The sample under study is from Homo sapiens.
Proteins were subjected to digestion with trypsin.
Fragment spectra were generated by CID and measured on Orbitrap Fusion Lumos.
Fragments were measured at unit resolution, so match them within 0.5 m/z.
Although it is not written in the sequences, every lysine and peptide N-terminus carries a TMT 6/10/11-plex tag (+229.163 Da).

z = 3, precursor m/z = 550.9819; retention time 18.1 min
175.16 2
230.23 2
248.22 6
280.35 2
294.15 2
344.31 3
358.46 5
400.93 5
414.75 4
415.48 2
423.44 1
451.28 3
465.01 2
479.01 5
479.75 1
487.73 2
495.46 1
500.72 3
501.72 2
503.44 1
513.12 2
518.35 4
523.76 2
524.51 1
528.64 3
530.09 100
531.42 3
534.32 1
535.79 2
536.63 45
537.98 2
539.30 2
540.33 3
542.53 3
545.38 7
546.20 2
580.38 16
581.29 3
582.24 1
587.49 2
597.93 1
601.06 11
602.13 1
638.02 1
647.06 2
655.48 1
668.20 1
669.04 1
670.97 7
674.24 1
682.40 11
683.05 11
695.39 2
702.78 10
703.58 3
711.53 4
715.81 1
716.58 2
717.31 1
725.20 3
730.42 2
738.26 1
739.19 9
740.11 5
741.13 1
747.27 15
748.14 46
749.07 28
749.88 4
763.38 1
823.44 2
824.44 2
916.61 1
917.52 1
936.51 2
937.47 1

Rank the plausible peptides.
KQLQDEM[Dioxidation]LR 0.90

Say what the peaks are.
414.75 = b(3)++, 451.28 = y(3), 479.01 = b(4)++, 536.63 = b(5)++, 580.38 = y(4), 581.29 = y(4) M+1, 601.06 = b(6)++, 682.40 = b(7)++, 695.39 = y(5), 739.19 = b(8)++, 823.44 = y(6)

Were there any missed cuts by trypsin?
1 left uncut: after K1.